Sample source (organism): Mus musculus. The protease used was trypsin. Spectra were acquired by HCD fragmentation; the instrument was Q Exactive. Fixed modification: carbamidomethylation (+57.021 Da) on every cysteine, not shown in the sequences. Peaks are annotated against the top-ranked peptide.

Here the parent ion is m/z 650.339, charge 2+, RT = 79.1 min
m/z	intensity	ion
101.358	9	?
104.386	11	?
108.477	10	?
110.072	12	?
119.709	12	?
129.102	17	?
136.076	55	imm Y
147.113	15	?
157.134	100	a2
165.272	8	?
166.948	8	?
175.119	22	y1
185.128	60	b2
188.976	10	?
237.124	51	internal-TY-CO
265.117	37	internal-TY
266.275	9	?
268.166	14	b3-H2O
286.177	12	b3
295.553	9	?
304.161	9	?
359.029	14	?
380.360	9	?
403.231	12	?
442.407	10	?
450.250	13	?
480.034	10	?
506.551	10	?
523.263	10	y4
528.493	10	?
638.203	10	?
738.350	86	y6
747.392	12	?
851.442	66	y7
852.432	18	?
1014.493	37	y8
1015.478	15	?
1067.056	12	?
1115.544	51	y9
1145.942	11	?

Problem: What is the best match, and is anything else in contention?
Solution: AITYLNTGYQR (0.99)

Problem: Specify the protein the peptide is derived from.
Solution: Alpha-2-macroglobulin-P (A2m, Q6GQT1), residues 1004 to 1014.

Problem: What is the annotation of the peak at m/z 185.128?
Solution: At m/z 185.128 the ion is b2, which denotes the first 2 residues (AI), charge 1+.

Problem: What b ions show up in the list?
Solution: b2 and b3.